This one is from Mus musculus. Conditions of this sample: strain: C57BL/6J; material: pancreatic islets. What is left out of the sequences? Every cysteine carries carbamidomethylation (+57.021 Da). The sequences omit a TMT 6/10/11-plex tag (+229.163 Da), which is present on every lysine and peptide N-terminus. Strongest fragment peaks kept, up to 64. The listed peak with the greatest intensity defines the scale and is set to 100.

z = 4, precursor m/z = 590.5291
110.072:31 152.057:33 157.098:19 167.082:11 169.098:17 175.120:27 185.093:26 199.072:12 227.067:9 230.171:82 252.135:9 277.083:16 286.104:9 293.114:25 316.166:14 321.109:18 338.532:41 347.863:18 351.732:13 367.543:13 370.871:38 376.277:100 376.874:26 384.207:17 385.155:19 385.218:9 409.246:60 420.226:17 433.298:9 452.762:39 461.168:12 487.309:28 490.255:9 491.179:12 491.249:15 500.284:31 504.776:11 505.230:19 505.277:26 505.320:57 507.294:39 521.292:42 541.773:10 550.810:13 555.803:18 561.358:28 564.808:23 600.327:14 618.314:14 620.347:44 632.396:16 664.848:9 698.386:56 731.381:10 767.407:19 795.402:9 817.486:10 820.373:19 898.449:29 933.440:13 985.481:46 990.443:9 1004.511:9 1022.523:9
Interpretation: KDDSHSAEDS[+79.9663]EDEK
Probability correct: 99%
Modifications: phosphorylation on S10; Elemental formula: C85[13C]12H155N21[15N]3O41P; Backbone bonds with an ion: 10 of 13
Explained peaks: 110.072 [imm H], 230.171 [tag ion], 347.863 [b5+++], 351.732 [b2++], 376.277 [y1], 376.874 [b6+++], 409.246 [b3++], 452.762 [b4++], 487.309 [y2-H2O], 505.320 [y2], 521.292 [b5++], 555.803 [b6-H2O++], 564.808 [b6++], 600.327 [b7++], 620.347 [y3], 664.848 [b8++], 731.381 [y4-H2O], 817.486 [b3], 933.440 [y6-H3PO4]